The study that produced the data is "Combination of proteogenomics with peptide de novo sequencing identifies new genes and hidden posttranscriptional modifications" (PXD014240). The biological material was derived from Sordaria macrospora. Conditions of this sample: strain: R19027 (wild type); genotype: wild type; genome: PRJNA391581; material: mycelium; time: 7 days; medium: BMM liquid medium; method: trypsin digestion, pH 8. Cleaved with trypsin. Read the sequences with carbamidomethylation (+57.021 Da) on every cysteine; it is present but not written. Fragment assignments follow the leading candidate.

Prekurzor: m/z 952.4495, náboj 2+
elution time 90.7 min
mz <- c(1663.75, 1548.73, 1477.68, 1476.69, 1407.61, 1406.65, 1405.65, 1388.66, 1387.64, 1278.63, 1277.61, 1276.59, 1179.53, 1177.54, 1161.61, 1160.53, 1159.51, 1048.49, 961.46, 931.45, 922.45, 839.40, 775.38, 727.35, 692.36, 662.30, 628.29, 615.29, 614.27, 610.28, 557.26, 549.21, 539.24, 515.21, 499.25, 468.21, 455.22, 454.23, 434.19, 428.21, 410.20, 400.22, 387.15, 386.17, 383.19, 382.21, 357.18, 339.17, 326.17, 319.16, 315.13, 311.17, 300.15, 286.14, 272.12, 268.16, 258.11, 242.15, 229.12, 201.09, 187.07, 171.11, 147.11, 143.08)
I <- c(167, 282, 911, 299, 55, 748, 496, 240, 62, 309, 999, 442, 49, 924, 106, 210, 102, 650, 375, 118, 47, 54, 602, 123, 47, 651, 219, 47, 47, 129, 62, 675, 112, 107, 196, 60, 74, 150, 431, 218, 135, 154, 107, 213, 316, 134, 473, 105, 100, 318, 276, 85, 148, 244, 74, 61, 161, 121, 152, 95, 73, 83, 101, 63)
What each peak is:
y1	147.11
y3	319.16
y4	434.19
y5	549.21
y6	662.30
y7	775.38
y8	961.46
y9	1048.49
y10	1177.54
y11	1276.59
y12	1405.65
y13	1476.69
b3	242.15
b4	357.18
b5	428.21
b6	499.25
b7	628.29
b8	727.35
y10-H2O	1159.51
y12-H2O	1387.64
b4-H2O	339.17
b5-H2O	410.20
b7-H2O	610.28
a5	400.22
int(AA)	143.08
int(GL)	171.11
int(DA)	187.07
int(AE)	201.09
int(LD)	229.12
int(DAA)	258.11
int(AAE)	272.12
int(GLD)	286.14
int(LDA)	300.15
int(DAAE)	387.15
y12 isotope	1406.65
Interpretation: AGLDAAEVESWLLDDGDK
Probability correct: 99%
Modifications: none
Matched intensity: 65%
Bond coverage: 14 of 17
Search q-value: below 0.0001
Source protein: DSBA-like thioredoxin domain-containing protein (SMACR_03660, A0A8S8ZWD3)
Order taken from the database: A1-L3, G16-D17